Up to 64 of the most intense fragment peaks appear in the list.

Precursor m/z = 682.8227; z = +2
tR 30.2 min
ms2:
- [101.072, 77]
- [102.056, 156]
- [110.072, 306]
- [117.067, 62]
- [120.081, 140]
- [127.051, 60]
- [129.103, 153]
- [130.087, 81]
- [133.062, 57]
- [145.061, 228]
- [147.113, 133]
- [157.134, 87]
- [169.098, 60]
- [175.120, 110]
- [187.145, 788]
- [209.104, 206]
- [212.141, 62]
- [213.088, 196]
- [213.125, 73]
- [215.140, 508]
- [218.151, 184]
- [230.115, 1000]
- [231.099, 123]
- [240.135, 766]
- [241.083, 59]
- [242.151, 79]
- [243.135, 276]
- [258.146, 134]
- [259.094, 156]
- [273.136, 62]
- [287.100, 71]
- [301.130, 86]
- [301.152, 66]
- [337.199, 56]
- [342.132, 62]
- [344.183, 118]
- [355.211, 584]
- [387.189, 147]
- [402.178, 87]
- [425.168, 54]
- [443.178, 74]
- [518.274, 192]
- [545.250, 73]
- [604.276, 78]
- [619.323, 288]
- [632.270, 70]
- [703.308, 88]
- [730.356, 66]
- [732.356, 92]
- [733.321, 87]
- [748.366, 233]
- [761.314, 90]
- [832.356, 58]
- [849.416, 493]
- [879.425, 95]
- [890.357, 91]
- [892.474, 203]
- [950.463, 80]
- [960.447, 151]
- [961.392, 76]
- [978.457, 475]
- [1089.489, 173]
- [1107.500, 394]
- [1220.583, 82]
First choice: [+43.0058]-TLEETETYHAK, probability 99%
Modifications: carbamylation on the N-terminus
Chemical formula: C58H89N15O23
Calculated monoisotopic mass: 1363.6256 Da
Share of listed intensity explained: 64%
Source protein: Myomesin-1 (MYOM1, P52179)
Residues: 257-267
Residues the ladder does not order: none
What each peak is:
- 102.06: imm E
- 110.07: imm H
- 117.07: a1
- 129.10: y1-H2O
- 130.09: y1-NH3
- 145.06: b1
- 147.11: y1
- 209.10: int HA
- 213.09: int ET-H2O
- 215.14: int LE-CO
- 218.15: y2
- 231.10: int ET
- 240.14: b2-H2O
- 241.08: int EE-H2O
- 243.14: int LE
- 258.15: b2
- 259.09: int EE
- 273.14: int YH-CO
- 301.13: int YH
- 337.20: y3-H2O
- 355.21: y3
- 387.19: b3
- 402.18: int TYH
- 518.27: y4
- 545.25: y9-H2O(2+)
- 619.32: y5
- 730.36: y6-H2O
- 748.37: y6
- 849.42: y7
- 960.45: y8-H2O
- 978.46: y8
- 1089.49: y9-H2O
- 1107.50: y9
- 1220.58: y10

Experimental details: Taxonomy: Homo sapiens. The proteins underwent trypsin digestion. Precursor fragmentation: HCD.